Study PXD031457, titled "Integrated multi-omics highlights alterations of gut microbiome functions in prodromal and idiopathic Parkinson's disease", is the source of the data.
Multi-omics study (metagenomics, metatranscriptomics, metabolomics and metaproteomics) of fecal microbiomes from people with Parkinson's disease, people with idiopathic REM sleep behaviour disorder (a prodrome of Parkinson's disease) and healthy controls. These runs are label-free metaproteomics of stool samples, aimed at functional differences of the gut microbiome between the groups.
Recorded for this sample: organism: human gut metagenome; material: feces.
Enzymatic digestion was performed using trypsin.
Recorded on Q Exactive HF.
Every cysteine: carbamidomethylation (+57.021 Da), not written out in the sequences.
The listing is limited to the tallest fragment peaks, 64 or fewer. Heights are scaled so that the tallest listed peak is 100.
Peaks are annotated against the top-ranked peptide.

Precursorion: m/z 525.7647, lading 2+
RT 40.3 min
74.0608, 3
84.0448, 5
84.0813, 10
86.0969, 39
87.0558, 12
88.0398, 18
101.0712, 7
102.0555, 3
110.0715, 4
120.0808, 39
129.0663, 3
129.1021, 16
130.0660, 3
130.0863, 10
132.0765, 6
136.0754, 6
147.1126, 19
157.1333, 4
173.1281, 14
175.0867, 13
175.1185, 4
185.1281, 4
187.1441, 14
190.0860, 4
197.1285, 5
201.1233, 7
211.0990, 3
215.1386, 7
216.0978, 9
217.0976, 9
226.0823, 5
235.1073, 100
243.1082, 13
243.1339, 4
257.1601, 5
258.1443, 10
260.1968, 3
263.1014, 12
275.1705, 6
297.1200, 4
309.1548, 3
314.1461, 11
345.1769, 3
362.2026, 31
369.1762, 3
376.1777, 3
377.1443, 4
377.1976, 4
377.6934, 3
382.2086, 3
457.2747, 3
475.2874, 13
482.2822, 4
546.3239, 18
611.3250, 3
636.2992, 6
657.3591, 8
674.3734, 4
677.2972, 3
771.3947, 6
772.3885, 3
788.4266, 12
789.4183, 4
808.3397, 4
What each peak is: Q-NH3 immonium = 84.0448; K-NH3 immonium = 84.0813; L/I immonium = 86.0969; N immonium = 87.0558; a1+ = 88.0398; Q immonium = 101.0712; F immonium = 120.0808; y1-H2O+ = 129.1021; y1-NH3+ = 130.0863; y1+ = 147.1126; int(AL-CO) = 157.1333; int(LS-CO) = 173.1281; int(AL) = 185.1281; int(LS) = 201.1233; int(SQ) = 216.0978; a2+ = 235.1073; int(NQ) = 243.1082; y2-H2O+ = 257.1601; y2-NH3+ = 258.1443; b2+ = 263.1014; y2+ = 275.1705; int(NQA) = 314.1461; y3-NH3+ = 345.1769; y3+ = 362.2026; b3+ = 377.1443; y4-H2O+ = 457.2747; y4+ = 475.2874; y5+ = 546.3239; y6-NH3+ = 657.3591; y7-NH3+ = 771.3947; y7+ = 788.4266
ID: DFNQALSQK, probability 0.99
Theoretical neutral mass: 1049.5142 Da; Error: +0.6 ppm; Intensity explained: 75%; Cleavages seen: 7 of 8; Neutral mass: 1049.515 Da; Stretches of unproven order: D1-F2